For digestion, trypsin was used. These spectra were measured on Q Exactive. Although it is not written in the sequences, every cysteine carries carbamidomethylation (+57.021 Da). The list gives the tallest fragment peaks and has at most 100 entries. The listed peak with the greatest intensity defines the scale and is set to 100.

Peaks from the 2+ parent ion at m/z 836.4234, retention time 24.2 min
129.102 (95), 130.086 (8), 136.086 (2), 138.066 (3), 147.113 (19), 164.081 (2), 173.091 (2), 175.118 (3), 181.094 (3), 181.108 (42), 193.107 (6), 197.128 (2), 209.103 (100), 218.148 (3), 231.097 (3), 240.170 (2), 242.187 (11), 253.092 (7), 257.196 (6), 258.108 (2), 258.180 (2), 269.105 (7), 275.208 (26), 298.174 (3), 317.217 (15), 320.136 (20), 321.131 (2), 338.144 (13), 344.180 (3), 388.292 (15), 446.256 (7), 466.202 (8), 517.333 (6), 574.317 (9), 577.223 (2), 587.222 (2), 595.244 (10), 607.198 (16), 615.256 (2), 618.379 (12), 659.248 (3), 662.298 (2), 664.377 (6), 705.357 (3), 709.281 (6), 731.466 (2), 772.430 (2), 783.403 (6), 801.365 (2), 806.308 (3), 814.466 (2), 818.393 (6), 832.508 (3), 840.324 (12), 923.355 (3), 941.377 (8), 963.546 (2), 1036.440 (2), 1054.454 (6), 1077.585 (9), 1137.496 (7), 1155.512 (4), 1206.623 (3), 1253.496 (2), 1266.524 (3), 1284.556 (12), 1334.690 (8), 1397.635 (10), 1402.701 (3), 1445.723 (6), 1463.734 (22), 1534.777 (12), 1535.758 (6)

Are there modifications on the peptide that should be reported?
No, none.

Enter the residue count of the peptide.
Peptide length = 14 residues.

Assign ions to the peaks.
y1-H2O (129.102), y1-NH3 (130.086), y1 (147.113), a2 (181.108), b2 (209.103), int(TE) (231.097), int(LK) (242.187), y2-H2O (257.196), int(EQ) (258.108), y2-NH3 (258.180), y2 (275.208), b3-H2O (320.136), b3 (338.144), int(LTE) (344.180), y3 (388.292), b4 (466.202), y4 (517.333), b5 (595.244), y5 (618.379), b6 (709.281), y6 (731.466), y7 (832.508), b7 (840.324), b8-H2O (923.355), b8 (941.377), y8 (963.546), b9-H2O (1036.440), b9 (1054.454), y9 (1077.585), b10-H2O (1137.496), b10 (1155.512), y10 (1206.623), b11-H2O (1266.524), b11 (1284.556), y11 (1334.690), b12 (1397.635), y12-H2O (1445.723), y12 (1463.734), y13 (1534.777)

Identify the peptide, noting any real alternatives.
HAEQENMTLTELKK (confidence 99%)

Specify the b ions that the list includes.
b2, b3, b4, b5, b6, b7, b8, b9, b10, b11 and b12.

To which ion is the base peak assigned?
For m/z 209.103, the assignment is b2: the first 2 residues (HA), charge 1+.

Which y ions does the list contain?
y1, y2, y3, y4, y5, y6, y7, y8, y9, y10, y11, y12 and y13.